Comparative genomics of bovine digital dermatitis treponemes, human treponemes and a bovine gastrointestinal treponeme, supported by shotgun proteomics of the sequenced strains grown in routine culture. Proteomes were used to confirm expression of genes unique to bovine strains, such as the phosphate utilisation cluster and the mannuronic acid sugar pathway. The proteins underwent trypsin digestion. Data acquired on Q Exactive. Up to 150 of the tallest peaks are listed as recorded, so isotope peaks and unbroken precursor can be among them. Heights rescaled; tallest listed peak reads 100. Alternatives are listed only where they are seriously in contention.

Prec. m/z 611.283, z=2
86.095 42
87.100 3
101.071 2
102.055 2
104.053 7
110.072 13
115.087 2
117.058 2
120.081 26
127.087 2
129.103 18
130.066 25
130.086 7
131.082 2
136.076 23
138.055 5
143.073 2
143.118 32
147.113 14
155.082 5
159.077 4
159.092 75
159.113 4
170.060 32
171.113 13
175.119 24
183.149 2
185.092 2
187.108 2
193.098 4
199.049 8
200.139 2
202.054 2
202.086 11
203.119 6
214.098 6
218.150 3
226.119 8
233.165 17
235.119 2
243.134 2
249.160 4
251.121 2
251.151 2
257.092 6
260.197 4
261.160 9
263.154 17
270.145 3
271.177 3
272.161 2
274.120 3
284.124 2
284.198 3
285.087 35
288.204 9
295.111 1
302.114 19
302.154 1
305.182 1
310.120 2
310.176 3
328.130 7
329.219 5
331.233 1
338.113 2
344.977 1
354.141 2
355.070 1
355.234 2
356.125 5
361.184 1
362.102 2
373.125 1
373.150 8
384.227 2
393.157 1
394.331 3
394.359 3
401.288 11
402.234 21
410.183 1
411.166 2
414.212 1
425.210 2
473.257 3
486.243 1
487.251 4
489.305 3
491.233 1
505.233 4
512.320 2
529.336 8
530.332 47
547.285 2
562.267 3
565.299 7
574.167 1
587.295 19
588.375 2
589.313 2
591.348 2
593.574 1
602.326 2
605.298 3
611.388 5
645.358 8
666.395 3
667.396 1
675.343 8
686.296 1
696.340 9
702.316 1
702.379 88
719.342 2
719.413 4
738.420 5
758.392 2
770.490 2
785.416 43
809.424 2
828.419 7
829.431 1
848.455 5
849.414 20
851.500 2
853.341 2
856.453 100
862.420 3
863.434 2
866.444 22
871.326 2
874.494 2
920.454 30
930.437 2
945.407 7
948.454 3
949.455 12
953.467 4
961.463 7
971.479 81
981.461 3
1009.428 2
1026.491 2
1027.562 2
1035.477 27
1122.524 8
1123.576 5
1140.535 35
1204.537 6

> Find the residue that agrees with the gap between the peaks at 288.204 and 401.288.
Observed difference: 113.084. Matching residue: leucine or isoleucine (L/I). Residue mass: 113.084.

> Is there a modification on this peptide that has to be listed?
Yes. Modification entry: oxidation on M4.

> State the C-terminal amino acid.
That is arginine (R).

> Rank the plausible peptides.
WDAM[Oxidation]GDELLR
Confidence in the match: 0.99

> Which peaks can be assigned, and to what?
856.453 [y8-CH4SO] | 702.379 [y6] | 971.479 [y9-CH4SO] | 159.092 [imm. W] | 530.332 [y4] | 785.416 [y7-CH4SO] | 86.095 [imm. L/I] | 920.454 [y8] | 1035.477 [y9] | 175.119 [y1] | 849.414 [y7] | 302.114 [b2] | 401.288 [y3] | 288.204 [y2] | 373.150 [b3] | 645.358 [y5] | 104.053 [imm. M] | 271.177 [y2-NH3] | 274.120 [a2] | 102.055 [imm. E] | 512.320 [y4-H2O] | 425.210 [y7++]
Apparently also in the isolation window: VSGIGLMYPSAK, charge 2, m/z 611.83; its peaks: 147.113 [y1] | 187.108 [b2] | 218.150 [y2] | 305.182 [y3] | 402.234 [y4] | 565.299 [y5] | 696.340 [y6] | 809.424 [y7] | 866.444 [y8]